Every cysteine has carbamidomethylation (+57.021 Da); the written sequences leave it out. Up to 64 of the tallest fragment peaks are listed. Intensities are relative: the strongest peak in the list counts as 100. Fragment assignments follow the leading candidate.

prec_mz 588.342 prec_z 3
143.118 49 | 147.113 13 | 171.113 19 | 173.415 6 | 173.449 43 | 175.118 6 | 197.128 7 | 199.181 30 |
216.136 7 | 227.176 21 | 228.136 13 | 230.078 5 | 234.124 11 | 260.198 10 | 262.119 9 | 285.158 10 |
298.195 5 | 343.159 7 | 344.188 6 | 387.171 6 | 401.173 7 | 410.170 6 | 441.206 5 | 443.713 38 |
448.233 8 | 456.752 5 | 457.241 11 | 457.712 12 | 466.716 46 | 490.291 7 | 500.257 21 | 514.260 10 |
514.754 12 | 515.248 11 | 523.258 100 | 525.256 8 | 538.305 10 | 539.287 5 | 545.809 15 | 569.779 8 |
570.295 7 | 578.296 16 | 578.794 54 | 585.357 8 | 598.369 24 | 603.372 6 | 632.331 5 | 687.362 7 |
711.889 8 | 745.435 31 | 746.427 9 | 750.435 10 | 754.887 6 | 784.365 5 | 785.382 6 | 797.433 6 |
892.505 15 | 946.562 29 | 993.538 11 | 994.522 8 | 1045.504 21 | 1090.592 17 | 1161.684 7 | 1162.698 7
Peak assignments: 147.113 -> y1 +K | 260.198 -> y2 +I | 490.291 -> y4 +TE | 603.372 -> y5 +I | 750.435 -> y6 +F | 946.562 -> y8 +PV | 1161.684 -> y10 +SK | 711.889 -> y12^2 +NF | 171.113 -> b2 +GL | 228.136 -> b3 +G | 585.357 -> y5-H2O | 143.118 -> a2 | 1162.698 -> y10 13C
Possible identities:
1) GLGINFSKPVFITEIK, 0.99
Formula: C84H135N19O22
Calculated mass: 1762.0029 Da
Matched intensity: 20%
Bond coverage: 10 of 15
From protein: tRNA-specific 2-thiouridylase MnmA (trmU, D5REZ2)
Location: 236-251
Precursor neutral mass: 1762.004 Da
Residues whose order the peaks leave open: G1-L2, N5-F6, S7-K8, P9-V10, T13-E14

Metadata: Sampled organism(s): Fusobacterium nucleatum subsp. nucleatum ATCC 23726. The protease used was trypsin. The spectra come from Orbitrap Fusion, and fragmentation was by HCD.